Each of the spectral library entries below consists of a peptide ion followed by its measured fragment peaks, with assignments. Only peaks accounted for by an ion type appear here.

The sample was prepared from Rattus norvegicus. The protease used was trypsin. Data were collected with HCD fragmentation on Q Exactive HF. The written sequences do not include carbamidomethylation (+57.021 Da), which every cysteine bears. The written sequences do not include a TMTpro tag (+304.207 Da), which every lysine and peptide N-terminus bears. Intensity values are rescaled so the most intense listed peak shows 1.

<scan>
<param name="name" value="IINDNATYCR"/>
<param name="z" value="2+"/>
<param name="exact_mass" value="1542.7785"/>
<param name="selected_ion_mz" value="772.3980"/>
<masses>136.076 158.092 175.119 230.077 305.214 318.122 335.149 390.303 418.298 481.186 498.212 531.382 582.233 599.260 645.424 670.295 760.451 766.327 767.312 784.340 899.369 1013.408 1126.492</masses>
<heights>0.474 0.216 0.822 0.064 0.739 0.253 0.116 0.260 0.626 0.116 0.113 0.221 0.076 0.091 0.095 0.104 0.158 0.081 0.124 1.000 0.064 0.103 0.226</heights>
<annotation>"immonium Y" "y1-NH3" "y1" "internal-ND" "tag ion" "y2-NH3" "y2" "a1" "b1" "y3-NH3" "y3" "b2" "y4-NH3" "y4" "b3" "y5" "b4" "y6-H2O" "y6-NH3" "y6" "y7" "y8" "y9"</annotation>
</scan>
Estimated probability: 99%

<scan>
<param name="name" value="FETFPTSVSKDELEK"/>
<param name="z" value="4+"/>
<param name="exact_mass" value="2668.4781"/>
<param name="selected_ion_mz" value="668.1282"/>
<masses>120.081 171.113 181.097 199.108 268.129 281.680 286.140 305.214 424.288 451.320 452.283 548.337 553.331 562.353 580.363 581.326 635.369 654.379 664.363 682.374 693.447 728.930 764.412 801.447 811.432 822.489 829.442 937.517</masses>
<heights>1.000 0.147 0.126 0.101 0.155 0.040 0.044 0.296 0.084 0.618 0.280 0.043 0.056 0.114 0.527 0.432 0.148 0.095 0.387 0.685 0.210 0.131 0.073 0.218 0.178 0.067 0.451 0.072</heights>
<annotation>"immonium F" "internal-PT-CO" "internal-PT-H2O" "internal-PT" "internal-PTS-H2O" "y2-H2O++" "internal-PTS" "tag ion" "a1" "y1" "b1" "internal-KD" "a2" "y2-H2O" "y2" "b2" "internal-SKD" "a3" "b3-H2O" "b3" "y3" "y7++" "internal-SKDE" "a4" "b4-H2O" "y4" "b4" "y5"</annotation>
</scan>
Estimated probability: 99%